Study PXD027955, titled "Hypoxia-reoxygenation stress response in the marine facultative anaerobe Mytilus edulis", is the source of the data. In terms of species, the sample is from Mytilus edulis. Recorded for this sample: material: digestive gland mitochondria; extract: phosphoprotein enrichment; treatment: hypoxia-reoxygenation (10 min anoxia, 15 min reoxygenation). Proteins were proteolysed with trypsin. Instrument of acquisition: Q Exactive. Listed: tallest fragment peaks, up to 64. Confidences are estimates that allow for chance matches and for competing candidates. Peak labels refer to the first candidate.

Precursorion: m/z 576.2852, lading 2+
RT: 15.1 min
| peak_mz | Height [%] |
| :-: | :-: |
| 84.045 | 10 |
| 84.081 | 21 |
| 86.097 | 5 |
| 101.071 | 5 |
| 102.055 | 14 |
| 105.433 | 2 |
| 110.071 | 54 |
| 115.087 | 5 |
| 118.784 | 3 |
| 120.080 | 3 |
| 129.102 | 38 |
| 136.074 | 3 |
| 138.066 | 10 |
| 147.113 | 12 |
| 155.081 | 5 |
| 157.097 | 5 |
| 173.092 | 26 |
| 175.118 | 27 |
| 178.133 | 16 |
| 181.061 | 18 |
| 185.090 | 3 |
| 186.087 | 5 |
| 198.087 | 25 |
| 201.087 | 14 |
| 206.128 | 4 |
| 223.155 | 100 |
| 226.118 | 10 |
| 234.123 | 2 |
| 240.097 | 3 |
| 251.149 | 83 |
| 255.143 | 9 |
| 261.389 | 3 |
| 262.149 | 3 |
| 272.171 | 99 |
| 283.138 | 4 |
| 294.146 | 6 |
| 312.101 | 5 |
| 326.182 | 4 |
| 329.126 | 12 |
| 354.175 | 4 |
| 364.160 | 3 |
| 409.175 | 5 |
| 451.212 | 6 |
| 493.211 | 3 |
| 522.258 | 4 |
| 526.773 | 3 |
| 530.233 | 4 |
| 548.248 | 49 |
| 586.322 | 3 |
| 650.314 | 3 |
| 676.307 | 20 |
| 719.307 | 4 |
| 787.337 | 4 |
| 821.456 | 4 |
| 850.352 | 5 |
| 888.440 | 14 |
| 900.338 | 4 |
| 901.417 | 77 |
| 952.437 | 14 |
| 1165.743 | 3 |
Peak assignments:
y(1): 147.11
y(3): 364.16
y(5): 548.25
y(7): 676.31
y(9): 901.42
y(9)++: 451.21
b(2): 251.15
y(1)-H2O: 129.10
y(5)-H2O: 530.23
y(8)-NH3: 787.34
b(6)-NH3++: 294.15
a(2): 223.16
int PS-CO: 157.10
int PS: 185.09
int QG: 186.09
int PQ: 226.12
int PQG: 283.14
int PQGA: 354.18
imm Q-NH3: 84.05
imm K-NH3: 84.08
imm L/I: 86.10
imm Q: 101.07
imm H: 110.07
Proposed sequence: HLPQGAPSGC(cam)K - very strong
Formula: C48H78N16O15S
Share of listed intensity explained: 58%
Cleavages seen: 5 of 10
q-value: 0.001
Protein: NGEF (MEDL_27258, A0A8S3S4E4)
Protein positions: 1485-1495
Organism: Mytilus edulis
Neutral mass: 1150.556 Da
Order not shown by the fragments: H1-L2, P3-Q4, G5-A6, P7-S8, G9-C10